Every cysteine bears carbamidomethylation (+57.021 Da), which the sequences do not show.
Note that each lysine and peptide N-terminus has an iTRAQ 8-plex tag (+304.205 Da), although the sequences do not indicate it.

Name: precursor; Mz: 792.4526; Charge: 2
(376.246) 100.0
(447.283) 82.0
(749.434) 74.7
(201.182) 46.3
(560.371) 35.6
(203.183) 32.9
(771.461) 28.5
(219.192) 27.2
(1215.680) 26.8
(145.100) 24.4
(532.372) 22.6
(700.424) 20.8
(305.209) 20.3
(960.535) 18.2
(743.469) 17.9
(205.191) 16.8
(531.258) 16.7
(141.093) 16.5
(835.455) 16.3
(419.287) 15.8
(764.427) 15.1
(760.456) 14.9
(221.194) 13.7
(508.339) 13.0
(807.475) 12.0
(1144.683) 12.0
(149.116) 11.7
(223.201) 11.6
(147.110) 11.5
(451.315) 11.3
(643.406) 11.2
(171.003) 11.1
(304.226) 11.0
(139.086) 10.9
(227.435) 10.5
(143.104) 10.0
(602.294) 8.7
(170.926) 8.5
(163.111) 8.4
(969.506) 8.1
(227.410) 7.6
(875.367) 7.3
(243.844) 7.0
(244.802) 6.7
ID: AAIM(+15.99)GAPGSGK (almost certain)
Intensity explained: 53%
Cleavages seen: 7 of 10
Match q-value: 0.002
Neutral mass: 1582.891 Da
Peak identities:
(376.246) 100.0 "b1"
(447.283) 82.0 "b2"
(749.434) 74.7 "y5"
(201.182) 46.3 "?"
(560.371) 35.6 "b3"
(203.183) 32.9 "?"
(771.461) 28.5 "b6-CH4SO"
(219.192) 27.2 "?"
(1215.680) 26.8 "?"
(145.100) 24.4 "?"
(532.372) 22.6 "a3"
(700.424) 20.8 "b5-CH4SO"
(305.209) 20.3 "intact tag"
(960.535) 18.2 "y8-CH4SO"
(743.469) 17.9 "?"
(205.191) 16.8 "?"
(531.258) 16.7 "?"
(141.093) 16.5 "?"
(835.455) 16.3 "b6"
(419.287) 15.8 "a2"
(764.427) 15.1 "b5"
(760.456) 14.9 "?"
(221.194) 13.7 "?"
(508.339) 13.0 "y2"
(807.475) 12.0 "?"
(1144.683) 12.0 "?"
(149.116) 11.7 "?"
(223.201) 11.6 "?"
(147.110) 11.5 "?"
(451.315) 11.3 "y1"
(643.406) 11.2 "b4-CH4SO"
(171.003) 11.1 "?"
(304.226) 11.0 "?"
(139.086) 10.9 "?"
(227.435) 10.5 "?"
(143.104) 10.0 "?"
(602.294) 8.7 "?"
(170.926) 8.5 "?"
(163.111) 8.4 "?"
(969.506) 8.1 "?"
(227.410) 7.6 "?"
(875.367) 7.3 "?"
(243.844) 7.0 "?"
(244.802) 6.7 "?"

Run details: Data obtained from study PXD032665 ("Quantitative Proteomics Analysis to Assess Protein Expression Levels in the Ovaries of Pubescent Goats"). Sampled organism(s): Capra hircus. Conditions of this sample: strain: Anhui white goat; material: ovary; itraq mix: prepubertal and pubertal ovaries. The peptides come from proteins digested with trypsin. Spectra were acquired on Q Exactive HF.